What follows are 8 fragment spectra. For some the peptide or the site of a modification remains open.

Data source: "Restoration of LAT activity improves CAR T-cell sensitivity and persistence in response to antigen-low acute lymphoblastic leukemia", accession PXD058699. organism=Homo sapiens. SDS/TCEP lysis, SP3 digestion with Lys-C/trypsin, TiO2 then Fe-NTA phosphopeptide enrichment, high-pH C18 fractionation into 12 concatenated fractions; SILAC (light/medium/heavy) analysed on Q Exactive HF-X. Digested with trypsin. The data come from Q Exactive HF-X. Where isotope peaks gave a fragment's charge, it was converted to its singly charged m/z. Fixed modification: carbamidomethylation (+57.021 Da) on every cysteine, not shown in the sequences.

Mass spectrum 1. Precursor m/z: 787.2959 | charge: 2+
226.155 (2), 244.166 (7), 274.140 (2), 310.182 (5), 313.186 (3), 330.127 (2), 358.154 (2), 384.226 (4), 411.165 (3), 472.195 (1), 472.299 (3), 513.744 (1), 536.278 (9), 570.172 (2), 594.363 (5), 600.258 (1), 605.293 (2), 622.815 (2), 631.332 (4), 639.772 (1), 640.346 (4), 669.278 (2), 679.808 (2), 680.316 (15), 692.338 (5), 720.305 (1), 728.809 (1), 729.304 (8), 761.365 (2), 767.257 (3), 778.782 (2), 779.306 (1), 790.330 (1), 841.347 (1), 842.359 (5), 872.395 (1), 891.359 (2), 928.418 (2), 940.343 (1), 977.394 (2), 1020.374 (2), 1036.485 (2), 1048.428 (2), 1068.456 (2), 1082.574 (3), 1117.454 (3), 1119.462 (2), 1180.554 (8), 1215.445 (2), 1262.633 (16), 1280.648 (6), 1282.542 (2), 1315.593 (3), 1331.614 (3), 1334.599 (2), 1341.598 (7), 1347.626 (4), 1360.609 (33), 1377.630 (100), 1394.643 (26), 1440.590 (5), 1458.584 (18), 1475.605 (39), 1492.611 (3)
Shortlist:
1. QS[Phospho]PGHQS[Phospho]PLAS[Phospho]PK (prob. 0.90)
Protein: Zinc finger protein 687 (ZNF687, Q8N1G0)
Protein's organism: Homo sapiens
Peak identities:
226.155 2 y2-H2O
244.166 7 y2
274.140 2 unknown
310.182 5 unknown
313.186 3 y3-H3PO4
330.127 2 unknown
358.154 2 unknown
384.226 4 y4-H3PO4
411.165 3 y3
472.195 1 unknown
472.299 3 unknown
513.744 1 y9-H3PO4++
536.278 9 unknown
570.172 2 b5-NH3
594.363 5 y6-H3PO4
600.258 1 unknown
605.293 2 unknown
622.815 2 unknown
631.332 4 unknown
639.772 1 y11++
640.346 4 unknown
669.278 2 unknown
679.808 2 unknown
680.316 15 unknown
692.338 5 y6
720.305 1 unknown
728.809 1 unknown
729.304 8 unknown
761.365 2 y7-H3PO4
767.257 3 unknown
778.782 2 precursor-NH3++
779.306 1 unknown
790.330 1 unknown
841.347 1 unknown
842.359 5 unknown
872.395 1 unknown
891.359 2 unknown
928.418 2 unknown
940.343 1 unknown
977.394 2 unknown
1020.374 2 unknown
1036.485 2 unknown
1048.428 2 unknown
1068.456 2 unknown
1082.574 3 unknown
1117.454 3 unknown
1119.462 2 unknown
1180.554 8 y11-H3PO4
1215.445 2 unknown
1262.633 16 unknown
1280.648 6 unknown
1282.542 2 unknown
1315.593 3 unknown
1331.614 3 unknown
1334.599 2 unknown
1341.598 7 unknown
1347.626 4 unknown
1360.609 33 unknown
1377.630 100 unknown
1394.643 26 unknown
1440.590 5 unknown
1458.584 18 unknown
1475.605 39 unknown
1492.611 3 unknown

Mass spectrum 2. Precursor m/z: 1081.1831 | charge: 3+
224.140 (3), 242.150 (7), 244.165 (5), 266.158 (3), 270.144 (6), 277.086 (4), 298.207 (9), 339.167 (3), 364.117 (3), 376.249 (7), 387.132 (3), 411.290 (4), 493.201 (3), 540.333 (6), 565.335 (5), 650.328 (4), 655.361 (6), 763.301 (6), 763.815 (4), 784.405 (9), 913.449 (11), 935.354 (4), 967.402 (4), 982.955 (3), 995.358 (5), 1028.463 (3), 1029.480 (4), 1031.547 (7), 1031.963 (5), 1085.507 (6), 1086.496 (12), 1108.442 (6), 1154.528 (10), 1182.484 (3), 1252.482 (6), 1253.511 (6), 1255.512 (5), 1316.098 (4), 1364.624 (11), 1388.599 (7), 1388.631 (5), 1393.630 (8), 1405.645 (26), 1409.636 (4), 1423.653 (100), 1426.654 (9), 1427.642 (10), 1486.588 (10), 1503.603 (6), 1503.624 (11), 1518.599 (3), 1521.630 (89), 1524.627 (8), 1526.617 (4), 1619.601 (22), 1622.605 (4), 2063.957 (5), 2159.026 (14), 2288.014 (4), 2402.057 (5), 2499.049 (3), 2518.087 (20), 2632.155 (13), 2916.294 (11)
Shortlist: no reliable match

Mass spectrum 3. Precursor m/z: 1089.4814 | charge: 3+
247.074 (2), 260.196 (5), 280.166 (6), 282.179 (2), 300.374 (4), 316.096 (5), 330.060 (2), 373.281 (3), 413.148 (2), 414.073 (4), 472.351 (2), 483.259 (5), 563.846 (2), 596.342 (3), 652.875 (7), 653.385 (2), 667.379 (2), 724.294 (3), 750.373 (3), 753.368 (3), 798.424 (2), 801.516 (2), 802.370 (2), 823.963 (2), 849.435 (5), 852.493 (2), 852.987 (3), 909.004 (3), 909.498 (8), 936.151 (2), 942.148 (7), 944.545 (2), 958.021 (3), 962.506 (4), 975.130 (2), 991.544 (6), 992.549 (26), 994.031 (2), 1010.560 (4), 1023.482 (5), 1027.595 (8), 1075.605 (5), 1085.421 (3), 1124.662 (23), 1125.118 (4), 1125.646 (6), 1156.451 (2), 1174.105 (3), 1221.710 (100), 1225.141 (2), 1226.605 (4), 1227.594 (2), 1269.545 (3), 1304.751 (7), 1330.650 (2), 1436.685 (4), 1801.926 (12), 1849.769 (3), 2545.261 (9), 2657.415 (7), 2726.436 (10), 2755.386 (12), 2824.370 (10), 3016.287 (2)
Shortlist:
1. DMS[Phospho]PLS[Phospho]ETEMALGKDVT[Phospho]PPPETEVVLIK (prob. 0.95)
Protein: Microtubule-associated protein 4 (MAP4, P27816)
Protein's organism: Homo sapiens
Peak identities:
247.074 2 b2
260.196 5 y2
280.166 6 unknown
282.179 2 unknown
300.374 4 unknown
316.096 5 b3-H3PO4
330.060 2 unknown
373.281 3 y3
413.148 2 b4-H3PO4
414.073 4 b3
472.351 2 y4
483.259 5 unknown
563.846 2 unknown
596.342 3 unknown
652.875 7 y12-H3PO4++
653.385 2 unknown
667.379 2 unknown
724.294 3 unknown
750.373 3 unknown
753.368 3 unknown
798.424 2 unknown
801.516 2 y7
802.370 2 unknown
823.963 2 y15-H3PO4++
849.435 5 unknown
852.493 2 y16-H3PO4++
852.987 3 unknown
909.004 3 unknown
909.498 8 unknown
936.151 2 unknown
942.148 7 unknown
944.545 2 y18-H3PO4++
958.021 3 y17++
962.506 4 unknown
975.130 2 unknown
991.544 6 unknown
992.549 26 unknown
994.031 2 unknown
1010.560 4 y9-NH3
1023.482 5 unknown
1027.595 8 y9
1075.605 5 unknown
1085.421 3 unknown
1124.662 23 y10
1125.118 4 y21-H3PO4++
1125.646 6 unknown
1156.451 2 unknown
1174.105 3 y21++
1221.710 100 y11
1225.141 2 unknown
1226.605 4 unknown
1227.594 2 unknown
1269.545 3 unknown
1304.751 7 y12-H3PO4
1330.650 2 unknown
1436.685 4 unknown
1801.926 12 y16
1849.769 3 unknown
2545.261 9 y23-H3PO4
2657.415 7 unknown
2726.436 10 unknown
2755.386 12 y25-H3PO4
2824.370 10 unknown
3016.287 2 unknown

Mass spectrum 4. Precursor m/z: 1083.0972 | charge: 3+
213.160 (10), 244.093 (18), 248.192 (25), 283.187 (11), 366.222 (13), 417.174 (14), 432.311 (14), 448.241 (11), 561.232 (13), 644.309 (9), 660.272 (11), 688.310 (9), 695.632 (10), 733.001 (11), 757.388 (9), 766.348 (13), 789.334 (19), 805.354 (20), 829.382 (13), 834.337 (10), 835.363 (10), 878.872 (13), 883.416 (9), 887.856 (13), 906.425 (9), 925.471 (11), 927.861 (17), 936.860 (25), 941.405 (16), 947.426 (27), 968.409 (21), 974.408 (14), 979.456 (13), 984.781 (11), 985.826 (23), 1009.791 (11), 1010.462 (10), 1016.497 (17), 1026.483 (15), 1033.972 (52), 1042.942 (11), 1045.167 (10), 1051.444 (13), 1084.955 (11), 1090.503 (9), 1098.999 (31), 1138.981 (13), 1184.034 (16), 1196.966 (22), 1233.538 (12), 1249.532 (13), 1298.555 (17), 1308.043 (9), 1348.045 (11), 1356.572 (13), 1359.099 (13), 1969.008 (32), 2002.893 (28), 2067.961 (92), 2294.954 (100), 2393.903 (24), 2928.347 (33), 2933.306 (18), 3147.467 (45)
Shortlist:
1. LVPS[Phospho]EREASPSNSCQDSTDTESNN[Deamidated]EEQR (prob. 0.10)
2. LVPSEREAS[Phospho]PSNSCQDSTDTESNNEEQR picked at isotope +1 (prob. 0.10)
3. LVPS[Phospho]EREASPSNSCQDSTDTESN[Deamidated]NEEQR (prob. 0.10)
4. LVPS[Phospho]EREASPSN[Deamidated]SCQDSTDTESNNEEQR (prob. 0.10)
Peak identities under the best match:
213.160 10 b2
244.093 18 unknown
248.192 25 unknown
283.187 11 unknown
366.222 13 unknown
417.174 14 unknown
432.311 14 unknown
448.241 11 unknown
561.232 13 unknown
644.309 9 unknown
660.272 11 unknown
688.310 9 unknown
695.632 10 unknown
733.001 11 unknown
757.388 9 unknown
766.348 13 unknown
789.334 19 b14-NH3++
805.354 20 unknown
829.382 13 unknown
834.337 10 unknown
835.363 10 unknown
878.872 13 unknown
883.416 9 unknown
887.856 13 unknown
906.425 9 unknown
925.471 11 unknown
927.861 17 unknown
936.860 25 unknown
941.405 16 unknown
947.426 27 unknown
968.409 21 unknown
974.408 14 unknown
979.456 13 unknown
984.781 11 unknown
985.826 23 unknown
1009.791 11 unknown
1010.462 10 unknown
1016.497 17 unknown
1026.483 15 unknown
1033.972 52 unknown
1042.942 11 unknown
1045.167 10 unknown
1051.444 13 unknown
1084.955 11 unknown
1090.503 9 unknown
1098.999 31 unknown
1138.981 13 unknown
1184.034 16 unknown
1196.966 22 unknown
1233.538 12 b11
1249.532 13 unknown
1298.555 17 unknown
1308.043 9 unknown
1348.045 11 unknown
1356.572 13 unknown
1359.099 13 unknown
1969.008 32 unknown
2002.893 28 unknown
2067.961 92 unknown
2294.954 100 unknown
2393.903 24 unknown
2928.347 33 unknown
2933.306 18 unknown
3147.467 45 unknown

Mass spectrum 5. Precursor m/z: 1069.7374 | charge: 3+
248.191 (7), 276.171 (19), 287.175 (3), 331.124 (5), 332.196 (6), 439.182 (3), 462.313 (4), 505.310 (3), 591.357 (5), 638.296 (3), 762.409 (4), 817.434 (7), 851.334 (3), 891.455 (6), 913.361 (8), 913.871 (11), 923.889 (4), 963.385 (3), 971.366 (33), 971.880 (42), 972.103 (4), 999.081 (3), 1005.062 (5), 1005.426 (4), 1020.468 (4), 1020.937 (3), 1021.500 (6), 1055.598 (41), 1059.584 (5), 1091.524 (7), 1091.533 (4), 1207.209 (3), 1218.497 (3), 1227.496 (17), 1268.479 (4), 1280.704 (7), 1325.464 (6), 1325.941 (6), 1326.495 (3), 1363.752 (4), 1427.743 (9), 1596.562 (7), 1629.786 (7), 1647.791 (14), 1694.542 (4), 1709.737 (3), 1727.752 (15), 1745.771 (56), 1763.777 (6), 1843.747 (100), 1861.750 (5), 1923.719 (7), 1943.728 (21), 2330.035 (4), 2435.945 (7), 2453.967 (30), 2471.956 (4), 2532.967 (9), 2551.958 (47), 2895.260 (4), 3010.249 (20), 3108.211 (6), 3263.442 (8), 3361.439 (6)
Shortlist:
1. ALFKPPEDS[Phospho]QDDES[Phospho]DS[Phospho]DAEEEQTTKR (prob. 0.70)
Peak identities:
248.191 7 unknown
276.171 19 unknown
287.175 3 unknown
331.124 5 unknown
332.196 6 b3
439.182 3 unknown
462.313 4 unknown
505.310 3 y4
591.357 5 unknown
638.296 3 y11-H3PO4++
762.409 4 y6
817.434 7 unknown
851.334 3 unknown
891.455 6 y7
913.361 8 unknown
913.871 11 unknown
923.889 4 unknown
963.385 3 unknown
971.366 33 unknown
971.880 42 unknown
972.103 4 unknown
999.081 3 unknown
1005.062 5 unknown
1005.426 4 unknown
1020.468 4 unknown
1020.937 3 unknown
1021.500 6 unknown
1055.598 41 unknown
1059.584 5 unknown
1091.524 7 unknown
1091.533 4 y9
1207.209 3 unknown
1218.497 3 unknown
1227.496 17 unknown
1268.479 4 unknown
1280.704 7 unknown
1325.464 6 y22-H3PO4++
1325.941 6 y21++
1326.495 3 unknown
1363.752 4 unknown
1427.743 9 unknown
1596.562 7 unknown
1629.786 7 unknown
1647.791 14 unknown
1694.542 4 unknown
1709.737 3 unknown
1727.752 15 unknown
1745.771 56 unknown
1763.777 6 unknown
1843.747 100 unknown
1861.750 5 unknown
1923.719 7 unknown
1943.728 21 unknown
2330.035 4 unknown
2435.945 7 unknown
2453.967 30 unknown
2471.956 4 unknown
2532.967 9 unknown
2551.958 47 unknown
2895.260 4 unknown
3010.249 20 unknown
3108.211 6 unknown
3263.442 8 unknown
3361.439 6 unknown

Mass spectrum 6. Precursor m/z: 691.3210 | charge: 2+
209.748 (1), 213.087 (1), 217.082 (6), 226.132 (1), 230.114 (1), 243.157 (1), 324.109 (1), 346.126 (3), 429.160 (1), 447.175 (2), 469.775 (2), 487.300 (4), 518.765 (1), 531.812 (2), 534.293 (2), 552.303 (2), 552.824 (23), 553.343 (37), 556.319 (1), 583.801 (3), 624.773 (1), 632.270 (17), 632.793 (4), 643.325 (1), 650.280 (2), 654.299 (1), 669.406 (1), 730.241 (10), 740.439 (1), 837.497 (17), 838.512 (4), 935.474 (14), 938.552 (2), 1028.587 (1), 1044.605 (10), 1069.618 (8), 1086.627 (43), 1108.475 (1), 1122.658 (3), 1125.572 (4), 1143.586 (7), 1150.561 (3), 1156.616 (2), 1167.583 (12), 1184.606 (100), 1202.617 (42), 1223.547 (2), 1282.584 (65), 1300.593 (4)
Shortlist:
1. SEETPAIS[Phospho]PSKR (prob. 0.90)
Protein: Isoform 2 of Deoxyuridine 5'-triphosphate nucleotidohydrolase, mitochondrial (DUT, P33316-2)
Protein's organism: Homo sapiens
Peptide ends: one end was not made by the enzyme
Peak identities:
209.748 1 unknown
213.087 1 unknown
217.082 6 b2
226.132 1 unknown
230.114 1 unknown
243.157 1 unknown
324.109 1 unknown
346.126 3 b3
429.160 1 b4-H2O
447.175 2 b4
469.775 2 y9-H3PO4++
487.300 4 y4
518.765 1 y9++
531.812 2 unknown
534.293 2 y10-H3PO4++
552.303 2 unknown
552.824 23 unknown
553.343 37 unknown
556.319 1 y5-H3PO4
583.801 3 unknown
624.773 1 unknown
632.270 17 unknown
632.793 4 unknown
643.325 1 unknown
650.280 2 unknown
654.299 1 y5
669.406 1 y6-H3PO4
730.241 10 unknown
740.439 1 y7-H3PO4
837.497 17 y8-H3PO4
838.512 4 unknown
935.474 14 y8
938.552 2 y9-H3PO4
1028.587 1 unknown
1044.605 10 unknown
1069.618 8 unknown
1086.627 43 unknown
1108.475 1 unknown
1122.658 3 unknown
1125.572 4 unknown
1143.586 7 unknown
1150.561 3 unknown
1156.616 2 unknown
1167.583 12 unknown
1184.606 100 unknown
1202.617 42 unknown
1223.547 2 unknown
1282.584 65 unknown
1300.593 4 unknown

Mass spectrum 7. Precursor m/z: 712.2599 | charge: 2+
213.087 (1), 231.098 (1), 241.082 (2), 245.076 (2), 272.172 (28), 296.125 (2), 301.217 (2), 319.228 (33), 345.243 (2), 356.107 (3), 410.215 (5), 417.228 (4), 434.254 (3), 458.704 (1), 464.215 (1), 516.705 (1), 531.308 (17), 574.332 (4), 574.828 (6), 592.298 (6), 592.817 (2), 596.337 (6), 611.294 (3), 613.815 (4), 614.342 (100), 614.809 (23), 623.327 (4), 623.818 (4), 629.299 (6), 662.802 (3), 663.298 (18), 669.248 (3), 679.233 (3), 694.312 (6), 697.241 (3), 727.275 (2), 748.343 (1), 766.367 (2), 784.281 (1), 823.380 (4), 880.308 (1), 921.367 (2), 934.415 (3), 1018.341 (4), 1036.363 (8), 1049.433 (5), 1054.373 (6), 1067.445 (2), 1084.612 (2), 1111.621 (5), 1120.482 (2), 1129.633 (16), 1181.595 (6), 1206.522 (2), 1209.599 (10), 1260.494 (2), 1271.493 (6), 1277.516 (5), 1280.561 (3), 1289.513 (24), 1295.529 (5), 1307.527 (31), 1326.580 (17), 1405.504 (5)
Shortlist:
1. EEDEGHSNSS[Phospho]PR (prob. 0.80)
2. EEDEGHSNS[Phospho]SPR (prob. 0.05)
Protein: Heterogeneous nuclear ribonucleoprotein D0 (HNRNPD, Q14103)
Protein's organism: Homo sapiens
Peak identities under the best match:
213.087 1 unknown
231.098 1 a2
241.082 2 b2-H2O
245.076 2 unknown
272.172 28 y2
296.125 2 unknown
301.217 2 unknown
319.228 33 unknown
345.243 2 unknown
356.107 3 b3-H2O
410.215 5 unknown
417.228 4 unknown
434.254 3 unknown
458.704 1 unknown
464.215 1 unknown
516.705 1 y9-H2O++
531.308 17 unknown
574.332 4 unknown
574.828 6 unknown
592.298 6 unknown
592.817 2 unknown
596.337 6 unknown
611.294 3 unknown
613.815 4 unknown
614.342 100 unknown
614.809 23 unknown
623.327 4 unknown
623.818 4 unknown
629.299 6 y6-H3PO4
662.802 3 unknown
663.298 18 unknown
669.248 3 a6
679.233 3 b6-H2O
694.312 6 unknown
697.241 3 b6
727.275 2 y6
748.343 1 unknown
766.367 2 y7-H3PO4
784.281 1 b7
823.380 4 y8-H3PO4
880.308 1 b8-H2O
921.367 2 y8
934.415 3 unknown
1018.341 4 unknown
1036.363 8 unknown
1049.433 5 unknown
1054.373 6 b10-H3PO4
1067.445 2 y10-H3PO4
1084.612 2 unknown
1111.621 5 unknown
1120.482 2 unknown
1129.633 16 unknown
1181.595 6 unknown
1206.522 2 unknown
1209.599 10 unknown
1260.494 2 unknown
1271.493 6 unknown
1277.516 5 unknown
1280.561 3 unknown
1289.513 24 unknown
1295.529 5 unknown
1307.527 31 unknown
1326.580 17 unknown
1405.504 5 unknown

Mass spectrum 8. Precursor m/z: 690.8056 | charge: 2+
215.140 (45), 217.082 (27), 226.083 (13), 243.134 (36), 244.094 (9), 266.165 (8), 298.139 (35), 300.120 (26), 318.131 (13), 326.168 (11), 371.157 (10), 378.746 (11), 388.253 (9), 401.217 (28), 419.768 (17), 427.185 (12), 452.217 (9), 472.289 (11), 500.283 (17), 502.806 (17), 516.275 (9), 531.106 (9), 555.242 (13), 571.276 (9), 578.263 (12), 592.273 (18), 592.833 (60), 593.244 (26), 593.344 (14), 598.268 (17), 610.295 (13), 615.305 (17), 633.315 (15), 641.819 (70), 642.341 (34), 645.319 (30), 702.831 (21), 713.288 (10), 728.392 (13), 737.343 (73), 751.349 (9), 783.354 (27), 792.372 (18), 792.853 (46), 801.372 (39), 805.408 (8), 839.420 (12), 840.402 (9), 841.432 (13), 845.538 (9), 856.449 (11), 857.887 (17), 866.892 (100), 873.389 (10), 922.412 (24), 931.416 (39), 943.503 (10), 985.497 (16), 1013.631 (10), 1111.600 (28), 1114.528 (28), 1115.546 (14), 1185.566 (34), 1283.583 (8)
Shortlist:
1. PAEEQLDVGQS[Phospho]K (prob. 0.99)
Protein: Centromere protein C (CENPC, Q03188)
Protein's organism: Homo sapiens
Peak identities:
215.140 45 unknown
217.082 27 unknown
226.083 13 unknown
243.134 36 unknown
244.094 9 unknown
266.165 8 unknown
298.139 35 b3
300.120 26 unknown
318.131 13 unknown
326.168 11 unknown
371.157 10 unknown
378.746 11 unknown
388.253 9 unknown
401.217 28 y4-H3PO4
419.768 17 unknown
427.185 12 b4
452.217 9 unknown
472.289 11 unknown
500.283 17 y5-H3PO4
502.806 17 unknown
516.275 9 unknown
531.106 9 unknown
555.242 13 b5
571.276 9 unknown
578.263 12 unknown
592.273 18 unknown
592.833 60 unknown
593.244 26 unknown
593.344 14 unknown
598.268 17 y5
610.295 13 unknown
615.305 17 y6-H3PO4
633.315 15 unknown
641.819 70 precursor-H3PO4++
642.341 34 unknown
645.319 30 unknown
702.831 21 unknown
713.288 10 y6
728.392 13 y7-H3PO4
737.343 73 unknown
751.349 9 unknown
783.354 27 b7
792.372 18 unknown
792.853 46 unknown
801.372 39 unknown
805.408 8 unknown
839.420 12 unknown
840.402 9 unknown
841.432 13 unknown
845.538 9 unknown
856.449 11 y8-H3PO4
857.887 17 unknown
866.892 100 unknown
873.389 10 unknown
922.412 24 b9-NH3
931.416 39 unknown
943.503 10 unknown
985.497 16 y9-H3PO4
1013.631 10 unknown
1111.600 28 unknown
1114.528 28 y10-H3PO4
1115.546 14 unknown
1185.566 34 y11-H3PO4
1283.583 8 unknown